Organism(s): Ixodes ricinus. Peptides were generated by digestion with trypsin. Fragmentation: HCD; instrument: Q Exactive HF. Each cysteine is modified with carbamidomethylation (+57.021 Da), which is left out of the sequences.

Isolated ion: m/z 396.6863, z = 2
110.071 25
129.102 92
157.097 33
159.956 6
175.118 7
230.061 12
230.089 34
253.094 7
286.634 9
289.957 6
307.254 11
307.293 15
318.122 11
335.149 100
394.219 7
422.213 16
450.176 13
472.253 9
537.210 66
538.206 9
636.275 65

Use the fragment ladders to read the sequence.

Since the precursor at m/z 396.6863 has charge 2+, its neutral mass is 791.358 Da.

y ions: C-terminus first, starting mass water plus a proton (19.018):
y1 175.118: +156.100 = R
y2 335.149: +160.031 = C(+57.02)
y3 450.176: +115.027 = D
y4 537.210: +87.034 = S
y5 636.275: +99.065 = V
Spacing between the final y ion and MH+: 156.09 = a gap that may be R, or G + V (this step gives no order)

These singly charged ions give only part of the sequence: <gap 156.09>VSDCR.

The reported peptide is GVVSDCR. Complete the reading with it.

The gap of 156.09 is GV, calculated 156.090.
The peptide's calculated mass is 791.360 Da.

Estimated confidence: secure
Ion assignments:
335.149	y(2)
129.102	a(2)
537.210	y(4)
636.275	y(5)
157.097	b(2)
450.176	y(3)
318.122	y(2)-NH3
175.118	y(1)